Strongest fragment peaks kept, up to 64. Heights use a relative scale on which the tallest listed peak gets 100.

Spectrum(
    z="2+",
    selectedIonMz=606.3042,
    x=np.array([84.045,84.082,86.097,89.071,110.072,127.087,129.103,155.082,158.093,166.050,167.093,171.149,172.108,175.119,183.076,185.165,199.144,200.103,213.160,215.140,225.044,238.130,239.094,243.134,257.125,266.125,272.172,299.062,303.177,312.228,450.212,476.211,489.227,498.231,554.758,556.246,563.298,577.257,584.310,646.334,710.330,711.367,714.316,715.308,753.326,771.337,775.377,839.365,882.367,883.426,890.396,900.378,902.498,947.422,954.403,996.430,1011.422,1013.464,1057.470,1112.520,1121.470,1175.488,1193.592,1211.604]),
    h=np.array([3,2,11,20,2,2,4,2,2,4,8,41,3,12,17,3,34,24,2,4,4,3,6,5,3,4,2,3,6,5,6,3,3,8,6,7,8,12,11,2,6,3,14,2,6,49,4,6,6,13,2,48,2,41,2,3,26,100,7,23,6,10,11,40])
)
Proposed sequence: VVLEGHTDE(cam)R
Match probability: 50%
Could also be: VVLEGHTD(cam)ER (confidence 25%)
Measured neutral mass: 1210.594 Da
What each peak is under the best match: 175.119 y1; 476.211 y3; 577.257 y4; 714.316 y5; 771.337 y6; 900.378 y7; 1013.464 y8; 199.144 b2; 312.228 b3; 158.093 y1-NH3; 753.326 y6-H2O; 882.367 y7-H2O; 996.430 y8-NH3; 498.231 y8-H2O^2; 171.149 a2; 1211.604 prec; 185.165 internal-VL-CO; 213.160 internal-VL; 215.140 internal-LE-CO; 243.134 internal-LE; 84.045 immonium E-H2O; 86.097 immonium L/I; 110.072 immonium H

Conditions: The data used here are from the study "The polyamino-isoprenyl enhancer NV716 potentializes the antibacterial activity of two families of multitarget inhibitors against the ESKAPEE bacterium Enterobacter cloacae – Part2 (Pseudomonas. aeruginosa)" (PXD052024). Sampled organism(s): Pseudomonas aeruginosa BWHPSA046. The digest was prepared with trypsin. The mass spectrometer was Q Exactive Plus. These are deconvoluted peaks, so an ion of higher charge, the precursor included, can appear at its 1+ m/z.